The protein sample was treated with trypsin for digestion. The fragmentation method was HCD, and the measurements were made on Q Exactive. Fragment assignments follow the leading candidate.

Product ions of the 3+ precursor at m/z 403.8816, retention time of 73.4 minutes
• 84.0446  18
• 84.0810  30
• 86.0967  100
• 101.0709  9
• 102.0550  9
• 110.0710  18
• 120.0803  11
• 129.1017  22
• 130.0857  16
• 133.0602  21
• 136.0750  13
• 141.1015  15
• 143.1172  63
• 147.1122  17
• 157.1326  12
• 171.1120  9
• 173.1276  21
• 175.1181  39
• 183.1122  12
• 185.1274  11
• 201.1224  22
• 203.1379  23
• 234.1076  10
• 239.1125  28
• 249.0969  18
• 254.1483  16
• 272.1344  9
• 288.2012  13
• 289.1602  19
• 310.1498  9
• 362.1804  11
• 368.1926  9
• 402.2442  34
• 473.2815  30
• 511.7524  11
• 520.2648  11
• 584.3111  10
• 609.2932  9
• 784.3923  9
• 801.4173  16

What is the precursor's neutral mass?
1208.623 Da, found by subtracting 1.00728 from the m/z and multiplying the difference by 3.

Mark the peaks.
175.1181 [y1 +R] | 289.1602 [y2 +N] | 402.2442 [y3 +L] | 473.2815 [y4 +A] | 801.4173 [y7 +AEQ] | 520.2648 [y9^2+ +TH] | 171.1120 [b2 +GL] | 609.2932 [b6] | 272.1344 [y2-NH3] | 584.3111 [y5-NH3] | 784.3923 [y7-NH3] | 511.7524 [y9-NH3^2+] | 254.1483 [b3-H2O] | 143.1172 [a2] | 157.1326 [int(AL-CO)] | 185.1274 [int(AL)] | 239.1125 [int(TH)] | 310.1498 [int(THA)] | 84.0446 [immonium E-H2O] | 86.0967 [immonium L/I] | 101.0709 [immonium Q] | 102.0550 [immonium E] | 110.0710 [immonium H]

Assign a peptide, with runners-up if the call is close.
GLTHAEQALNR
Match confidence: almost certain, 99%